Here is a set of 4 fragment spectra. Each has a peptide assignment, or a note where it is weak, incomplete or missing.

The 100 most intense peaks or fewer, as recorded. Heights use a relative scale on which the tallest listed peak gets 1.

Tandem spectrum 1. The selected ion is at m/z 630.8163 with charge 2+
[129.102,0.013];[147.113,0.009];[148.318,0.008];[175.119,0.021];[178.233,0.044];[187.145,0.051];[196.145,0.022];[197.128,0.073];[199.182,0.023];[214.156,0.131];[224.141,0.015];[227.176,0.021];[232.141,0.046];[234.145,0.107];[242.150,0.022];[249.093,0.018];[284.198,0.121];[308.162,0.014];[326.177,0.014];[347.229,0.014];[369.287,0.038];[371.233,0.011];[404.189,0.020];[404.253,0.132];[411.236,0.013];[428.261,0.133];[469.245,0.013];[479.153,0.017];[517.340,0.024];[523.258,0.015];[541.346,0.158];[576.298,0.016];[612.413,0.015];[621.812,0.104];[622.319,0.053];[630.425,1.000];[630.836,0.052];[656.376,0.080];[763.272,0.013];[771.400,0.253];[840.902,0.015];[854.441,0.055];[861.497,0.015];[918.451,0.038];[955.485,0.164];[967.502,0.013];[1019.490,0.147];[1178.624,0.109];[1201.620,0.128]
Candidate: QITM(+15.99)N(+0.98)DLPVGR (prob. 99%)
Ion assignments: 175.119 [y1]; 197.128 [internal PV]; 214.156 [a2]; 224.141 [b2-H2O]; 232.141 [y2]; 242.150 [b2]; 249.093 [internal TM(+15.99)]; 411.236 [y4-NH3]; 428.261 [y4]; 541.346 [y5]; 621.812 [prec-H2O 2+]; 622.319 [prec-H2O 2+ M+1]; 656.376 [y6]; 771.400 [y7]; 854.441 [y8-CH4SO]; 955.485 [y9-CH4SO]; 1019.490 [y9]

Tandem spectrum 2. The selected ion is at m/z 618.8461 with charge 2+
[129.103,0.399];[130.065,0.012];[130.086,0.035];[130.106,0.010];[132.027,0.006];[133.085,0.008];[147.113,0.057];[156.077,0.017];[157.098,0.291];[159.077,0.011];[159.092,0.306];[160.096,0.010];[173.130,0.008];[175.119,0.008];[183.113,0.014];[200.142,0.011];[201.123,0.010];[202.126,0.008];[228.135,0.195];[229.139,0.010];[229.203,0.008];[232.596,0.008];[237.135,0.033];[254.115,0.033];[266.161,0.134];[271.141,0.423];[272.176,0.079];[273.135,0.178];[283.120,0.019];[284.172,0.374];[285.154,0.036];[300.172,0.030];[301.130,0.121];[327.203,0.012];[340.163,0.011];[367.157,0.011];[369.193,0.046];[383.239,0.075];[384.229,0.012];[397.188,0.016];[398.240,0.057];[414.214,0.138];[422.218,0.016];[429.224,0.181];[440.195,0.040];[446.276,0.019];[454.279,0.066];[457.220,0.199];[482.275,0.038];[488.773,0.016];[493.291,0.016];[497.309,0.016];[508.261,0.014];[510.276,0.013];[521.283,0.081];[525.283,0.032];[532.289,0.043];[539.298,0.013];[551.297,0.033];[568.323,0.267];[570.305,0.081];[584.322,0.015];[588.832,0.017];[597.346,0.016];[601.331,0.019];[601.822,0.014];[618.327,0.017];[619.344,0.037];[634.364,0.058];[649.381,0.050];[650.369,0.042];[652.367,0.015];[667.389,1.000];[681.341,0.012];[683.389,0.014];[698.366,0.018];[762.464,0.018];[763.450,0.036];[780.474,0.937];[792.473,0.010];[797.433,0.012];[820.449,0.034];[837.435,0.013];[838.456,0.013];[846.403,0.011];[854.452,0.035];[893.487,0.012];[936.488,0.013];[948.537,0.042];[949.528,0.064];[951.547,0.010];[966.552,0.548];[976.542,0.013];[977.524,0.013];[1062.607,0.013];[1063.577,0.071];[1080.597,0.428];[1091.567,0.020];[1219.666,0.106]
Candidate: (+43.01)-INWIVNAVHK (prob. 70%)
Ion assignments: 129.103 [a1]; 130.086 [y1-NH3]; 130.106 [a1 M+1]; 147.113 [y1]; 157.098 [b1]; 159.092 [immonium W]; 160.096 [immonium W M+1]; 237.135 [internal VH]; 254.115 [b2-NH3]; 266.161 [y2-H2O]; 271.141 [b2]; 272.176 [internal WI-CO]; 273.135 [internal NW-CO]; 284.172 [y2]; 285.154 [internal VNA]; 300.172 [internal WI]; 301.130 [internal NW]; 327.203 [internal IVN]; 383.239 [y3]; 398.240 [internal IVNA]; 414.214 [internal NWI]; 422.218 [internal NAVH]; 429.224 [a3]; 440.195 [b3-NH3]; 454.279 [y4]; 457.220 [b3]; 532.289 [y9-NH3 2+]; 551.297 [y5-NH3]; 568.323 [y5]; 570.305 [b4]; 650.369 [y6-NH3]; 667.389 [y6]; 763.450 [y7-NH3]; 780.474 [y7]; 837.435 [b7-NH3]; 854.452 [b7]; 936.488 [b8-NH3]; 949.528 [y8-NH3]; 966.552 [y8]; 1063.577 [y9-NH3]; 1080.597 [y9]

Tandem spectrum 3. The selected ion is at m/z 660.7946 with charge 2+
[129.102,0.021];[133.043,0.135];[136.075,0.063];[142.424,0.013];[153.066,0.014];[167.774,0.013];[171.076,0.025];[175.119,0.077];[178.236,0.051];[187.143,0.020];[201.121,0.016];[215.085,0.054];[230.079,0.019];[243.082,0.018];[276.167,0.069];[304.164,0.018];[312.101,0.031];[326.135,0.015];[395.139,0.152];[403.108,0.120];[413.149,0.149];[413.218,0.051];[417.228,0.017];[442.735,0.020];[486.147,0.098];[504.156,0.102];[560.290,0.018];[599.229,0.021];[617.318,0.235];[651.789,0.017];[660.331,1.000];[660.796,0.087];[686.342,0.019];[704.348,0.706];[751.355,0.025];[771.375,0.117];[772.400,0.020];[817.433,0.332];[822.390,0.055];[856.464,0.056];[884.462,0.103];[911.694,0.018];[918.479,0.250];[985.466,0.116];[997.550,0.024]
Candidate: C(+39.99)VC(+57.02)TLSGFHTR (prob. 75%)
Ion assignments: 133.043 [immonium C(cam)]; 175.119 [y1]; 201.121 [internal LS]; 215.085 [a2]; 243.082 [b2]; 276.167 [y2]; 403.108 [b3]; 413.218 [y3]; 486.147 [b4-H2O]; 504.156 [b4]; 560.290 [y4]; 599.229 [b5-H2O]; 617.318 [y5]; 651.789 [prec-H2O 2+]; 660.796 [prec 2+]; 686.342 [y6-H2O]; 704.348 [y6]; 817.433 [y7]; 918.479 [y8]

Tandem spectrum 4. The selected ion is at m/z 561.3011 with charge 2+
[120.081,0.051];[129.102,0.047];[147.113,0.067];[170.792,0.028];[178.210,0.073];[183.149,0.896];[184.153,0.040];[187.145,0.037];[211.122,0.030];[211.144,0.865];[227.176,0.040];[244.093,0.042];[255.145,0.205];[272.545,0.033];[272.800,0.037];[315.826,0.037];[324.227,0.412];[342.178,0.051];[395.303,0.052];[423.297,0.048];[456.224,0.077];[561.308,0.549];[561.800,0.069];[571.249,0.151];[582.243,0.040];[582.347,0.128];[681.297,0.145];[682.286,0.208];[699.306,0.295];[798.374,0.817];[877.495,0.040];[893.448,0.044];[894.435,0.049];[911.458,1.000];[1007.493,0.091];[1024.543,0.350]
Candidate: PLLVQDNSHV (prob. 99%)
Ion assignments: 183.149 [a2]; 184.153 [a2 M+1]; 211.144 [b2]; 227.176 [internal LL]; 244.093 [internal QD]; 255.145 [y2]; 324.227 [b3]; 342.178 [y3]; 395.303 [a4]; 423.297 [b4]; 456.224 [y4]; 571.249 [y5]; 681.297 [y6-H2O]; 699.306 [y6]; 798.374 [y7]; 893.448 [y8-H2O]; 894.435 [y8-NH3]; 911.458 [y8]; 1024.543 [y9]

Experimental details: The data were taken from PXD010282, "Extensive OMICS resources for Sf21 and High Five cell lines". Organisms in this study: Spodoptera frugiperda and Trichoplusia ni. The peptides result from digestion with trypsin. These are deconvoluted peaks, so an ion of higher charge, the precursor included, can appear at its 1+ m/z.